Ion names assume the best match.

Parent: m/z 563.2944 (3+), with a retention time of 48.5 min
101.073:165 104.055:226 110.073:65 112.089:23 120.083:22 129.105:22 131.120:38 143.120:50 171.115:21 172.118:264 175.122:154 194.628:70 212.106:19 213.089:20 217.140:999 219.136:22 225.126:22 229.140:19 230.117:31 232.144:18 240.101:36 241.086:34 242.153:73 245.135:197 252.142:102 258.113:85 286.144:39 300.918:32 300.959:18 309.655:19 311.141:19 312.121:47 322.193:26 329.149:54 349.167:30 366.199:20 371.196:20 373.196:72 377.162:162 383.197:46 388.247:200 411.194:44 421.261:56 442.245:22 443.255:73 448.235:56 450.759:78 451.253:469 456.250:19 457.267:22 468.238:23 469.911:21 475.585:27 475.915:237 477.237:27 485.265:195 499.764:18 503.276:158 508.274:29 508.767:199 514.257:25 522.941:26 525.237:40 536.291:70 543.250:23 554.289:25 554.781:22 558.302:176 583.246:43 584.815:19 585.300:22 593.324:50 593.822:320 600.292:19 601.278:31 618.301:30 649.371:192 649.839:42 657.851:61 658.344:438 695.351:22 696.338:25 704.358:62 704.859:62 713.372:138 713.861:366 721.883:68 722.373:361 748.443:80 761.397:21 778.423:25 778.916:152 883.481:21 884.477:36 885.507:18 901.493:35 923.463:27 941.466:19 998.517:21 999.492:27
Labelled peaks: 175.122 [y1]; 388.247 [y3]; 194.628 [y3++]; 503.276 [y4]; 252.142 [y4++]; 618.301 [y5]; 309.655 [y5++]; 366.199 [y6++]; 901.493 [y8]; 451.253 [y8++]; 508.767 [y9++]; 558.302 [y10++]; 593.822 [y11++]; 658.344 [y12++]; 722.373 [y13++]; 778.916 [y14++]; 245.135 [b2]; 373.196 [b3]; 485.265 [y4-H2O]; 600.292 [y5-H2O]; 601.278 [y5-NH3]; 883.481 [y8-H2O]; 884.477 [y8-NH3]; 442.245 [y8-H2O++]; 998.517 [y9-H2O]; 999.492 [y9-NH3]; 499.764 [y9-H2O++]; 584.815 [y11-H2O++]; 713.861 [y13-NH3++]; 217.140 [a2]; 143.120 [int(AV-CO)]; 171.115 [int(AV)]; 230.117 [int(QE-CO)]; 240.101 [int(QE-H2O)]; 242.153 [int(LQ)]; 258.113 [int(QE)]; 286.144 [int(AVD)]; 311.141 [int(QEA-H2O)]; 329.149 [int(QEA)]; 371.196 [int(LQE)]; 101.073 [imm Q]; 104.055 [imm M]; 112.089 [imm R-NH3]
Plausible peptides:
  MLQEAVDGLIDN(+0.98)GRR - confident, 99%
Precursor mass error: +15.1 ppm; From protein: DNA-directed RNA polymerase subunit beta' (rpoC, P77839); Species: Brochothrix thermosphacta

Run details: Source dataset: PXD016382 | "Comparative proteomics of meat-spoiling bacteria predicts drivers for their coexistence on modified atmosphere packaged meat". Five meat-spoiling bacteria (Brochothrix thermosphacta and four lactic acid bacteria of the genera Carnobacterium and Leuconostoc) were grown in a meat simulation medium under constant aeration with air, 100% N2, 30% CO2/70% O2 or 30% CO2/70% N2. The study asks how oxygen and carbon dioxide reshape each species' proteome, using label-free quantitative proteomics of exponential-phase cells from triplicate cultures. Recorded for this sample: material: bacterial cells; medium: meat simulation medium; time: exponential growth phase. Digest: trypsin. Spectra from Q Exactive HF-X, fragmentation method HCD.